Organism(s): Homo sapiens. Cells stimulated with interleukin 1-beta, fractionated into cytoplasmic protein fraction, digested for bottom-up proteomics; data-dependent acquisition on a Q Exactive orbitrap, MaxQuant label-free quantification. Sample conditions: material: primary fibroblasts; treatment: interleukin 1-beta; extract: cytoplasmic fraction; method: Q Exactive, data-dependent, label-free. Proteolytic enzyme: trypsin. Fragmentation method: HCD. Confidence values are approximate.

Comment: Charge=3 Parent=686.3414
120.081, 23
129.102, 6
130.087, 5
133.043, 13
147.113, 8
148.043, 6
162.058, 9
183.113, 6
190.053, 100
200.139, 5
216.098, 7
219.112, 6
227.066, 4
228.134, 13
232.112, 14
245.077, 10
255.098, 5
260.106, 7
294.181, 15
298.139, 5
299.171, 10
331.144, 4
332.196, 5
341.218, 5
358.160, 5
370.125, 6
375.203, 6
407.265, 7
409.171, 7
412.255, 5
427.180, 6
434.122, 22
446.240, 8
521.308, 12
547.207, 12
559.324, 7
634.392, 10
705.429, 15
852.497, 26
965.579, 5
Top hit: (+42.01)-M(+15.99)EDLC(+57.02)VANTLFALNLFK - high, 99%
Modifications: acetylation on the N-terminus, oxidation on M1 and carbamidomethylation on C5; Elemental formula: C92H145N21O28S2; Calculated mass: 2056.0009 Da; Protein: Plasminogen activator inhibitor 2 (SERPINB2, P05120); Location: 1-17; Species: Homo sapiens; Precursor neutral mass: 2056.002 Da
Peak identities:
120.081, 23 [immonium F]
129.102, 6 [y1-H2O]
130.087, 5 [y1-NH3]
133.043, 13 [immonium C(cam)]
147.113, 8 [y1]
148.043, 6 [n/a]
162.058, 9 [a1]
183.113, 6 [n/a]
190.053, 100 [b1]
200.139, 5 [int LN-CO]
216.098, 7 [int NT]
219.112, 6 [int FA]
227.066, 4 [int ED-H2O]
228.134, 13 [int LN]
232.112, 14 [int C(+57.02)V-CO]
245.077, 10 [int ED]
255.098, 5 [b2-CH4SO]
260.106, 7 [int C(+57.02)V]
294.181, 15 [y2]
298.139, 5 [n/a]
299.171, 10 [int ALN]
331.144, 4 [int C(+57.02)VA]
332.196, 5 [int LFA]
341.218, 5 [int LNL]
358.160, 5 [int EDL]
370.125, 6 [b3-CH4SO]
375.203, 6 [int NLF]
407.265, 7 [y3]
409.171, 7 [n/a]
412.255, 5 [int ALNL]
427.180, 6 [n/a]
434.122, 22 [b3]
446.240, 8 [int FALN]
521.308, 12 [y4]
547.207, 12 [b4]
559.324, 7 [n/a]
634.392, 10 [y5]
705.429, 15 [y6]
852.497, 26 [y7]
965.579, 5 [y8]